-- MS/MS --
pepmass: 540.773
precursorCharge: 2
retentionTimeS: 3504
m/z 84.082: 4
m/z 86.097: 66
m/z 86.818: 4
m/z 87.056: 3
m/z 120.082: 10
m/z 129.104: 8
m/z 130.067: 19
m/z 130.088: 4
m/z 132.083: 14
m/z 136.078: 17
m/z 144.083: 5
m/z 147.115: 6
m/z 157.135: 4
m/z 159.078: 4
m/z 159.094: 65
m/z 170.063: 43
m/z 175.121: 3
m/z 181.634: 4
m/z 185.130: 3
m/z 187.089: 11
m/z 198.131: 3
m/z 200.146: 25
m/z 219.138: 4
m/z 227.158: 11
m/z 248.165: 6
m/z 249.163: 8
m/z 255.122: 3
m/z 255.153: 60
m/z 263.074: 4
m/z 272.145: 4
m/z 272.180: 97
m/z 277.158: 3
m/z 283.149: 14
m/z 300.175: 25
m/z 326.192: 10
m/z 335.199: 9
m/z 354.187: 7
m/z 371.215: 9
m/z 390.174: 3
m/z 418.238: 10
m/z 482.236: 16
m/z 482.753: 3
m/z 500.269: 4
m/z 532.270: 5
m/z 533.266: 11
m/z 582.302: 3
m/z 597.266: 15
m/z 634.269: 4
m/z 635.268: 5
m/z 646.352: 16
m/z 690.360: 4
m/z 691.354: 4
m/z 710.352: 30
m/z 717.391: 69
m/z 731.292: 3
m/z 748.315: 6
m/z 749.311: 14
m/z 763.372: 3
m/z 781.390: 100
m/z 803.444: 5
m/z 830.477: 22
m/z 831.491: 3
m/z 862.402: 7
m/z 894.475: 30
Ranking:
- WLALDM(ox)STK (99%)
Mods: oxidation on M6
Chemical formula: C48H77N11O15S
Calculated mass: 1079.5321 Da
Explained intensity: 64%
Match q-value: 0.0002
Source protein: Importin subunit beta-1 (KPNB1, Q9FJD4)
Position in protein: 82-90
Observed mass: 1079.531 Da
Stretches of unproven order: none
Fragment ions: 147.12 is y1; 248.17 is y2; 335.20 is y3; 482.24 is y4; 597.27 is y5; 710.35 is y6; 781.39 is y7; 894.48 is y8; 300.18 is b2; 371.22 is b3; 129.10 is y1-H2O; 130.09 is y1-NH3; 418.24 is y4-CH4SO; 533.27 is y5-CH4SO; 646.35 is y6-CH4SO; 717.39 is y7-CH4SO; 763.37 is y7-H2O; 830.48 is y8-CH4SO; 272.18 is a2; 532.27 is precursor-NH3++; 157.14 is LA-CO internal; 185.13 is LA internal; 263.07 is DM(ox) internal; 84.08 is imm. K-NH3; 86.10 is imm. L/I; 159.09 is imm. W

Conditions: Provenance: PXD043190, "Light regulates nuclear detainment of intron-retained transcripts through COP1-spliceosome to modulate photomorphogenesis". In terms of species, the sample is from Arabidopsis thaliana. Sample details: genotype: DCS3 overexpression (HA tag); treatment: immunoprecipitation bait DCS3 (HA tag). Protease: trypsin. Setup: Orbitrap Fusion, HCD.